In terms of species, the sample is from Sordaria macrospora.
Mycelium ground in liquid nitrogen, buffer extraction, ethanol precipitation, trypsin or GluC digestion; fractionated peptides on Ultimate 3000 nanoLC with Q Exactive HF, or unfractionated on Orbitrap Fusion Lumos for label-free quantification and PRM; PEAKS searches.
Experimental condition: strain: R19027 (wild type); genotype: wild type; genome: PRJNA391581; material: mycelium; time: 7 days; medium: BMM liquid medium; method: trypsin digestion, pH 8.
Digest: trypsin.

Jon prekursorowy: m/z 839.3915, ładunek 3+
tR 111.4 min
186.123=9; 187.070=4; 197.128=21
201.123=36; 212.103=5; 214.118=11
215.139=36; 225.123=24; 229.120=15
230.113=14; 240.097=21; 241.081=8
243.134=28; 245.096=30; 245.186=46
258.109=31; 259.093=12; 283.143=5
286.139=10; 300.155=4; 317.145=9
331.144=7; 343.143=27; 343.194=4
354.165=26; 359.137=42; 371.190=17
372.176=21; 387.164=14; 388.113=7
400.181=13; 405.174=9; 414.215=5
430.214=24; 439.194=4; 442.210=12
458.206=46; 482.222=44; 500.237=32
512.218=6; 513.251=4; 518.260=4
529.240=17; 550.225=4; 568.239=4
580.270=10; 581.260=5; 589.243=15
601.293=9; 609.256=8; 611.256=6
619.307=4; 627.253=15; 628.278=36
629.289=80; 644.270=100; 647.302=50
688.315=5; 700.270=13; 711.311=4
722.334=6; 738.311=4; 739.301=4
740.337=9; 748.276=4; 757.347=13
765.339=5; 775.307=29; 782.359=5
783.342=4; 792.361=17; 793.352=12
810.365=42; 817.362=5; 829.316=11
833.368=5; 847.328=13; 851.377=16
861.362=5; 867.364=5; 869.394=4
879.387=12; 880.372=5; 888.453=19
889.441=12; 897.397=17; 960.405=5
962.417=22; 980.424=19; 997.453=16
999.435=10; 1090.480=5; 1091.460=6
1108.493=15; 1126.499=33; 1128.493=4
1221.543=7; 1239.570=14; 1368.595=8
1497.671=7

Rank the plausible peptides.
EIEQFYSTQIEEMPM(+15.99)NVADLI
Confidence: 95%

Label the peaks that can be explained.
215.139 → a2
225.123 → b2-H2O
243.134 → b2
245.186 → y2
286.139 → internal-VAD
300.155 → internal-ADL
317.145 → internal-STQ
354.165 → b3-H2O
359.137 → internal-PM(+15.99)N
371.190 → internal-IEQ
372.176 → b3
387.164 → internal-EQF-H2O
400.181 → internal-NVAD
405.174 → internal-EQF
439.194 → internal-QFY
458.206 → internal-PM(+15.99)NV
482.222 → b4-H2O
500.237 → b4
518.260 → internal-IEQF
529.240 → internal-PM(+15.99)NVA
568.239 → internal-EQFY
619.307 → a5
629.289 → b5-H2O
644.270 → internal-PM(+15.99)NVAD
647.302 → b5
792.361 → b6-H2O
810.365 → b6
879.387 → b7-H2O
880.372 → b7-NH3
888.453 → y8
897.397 → b7
1108.493 → b9-H2O
1126.499 → b9
1497.671 → b12

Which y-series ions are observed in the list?
y2 and y8.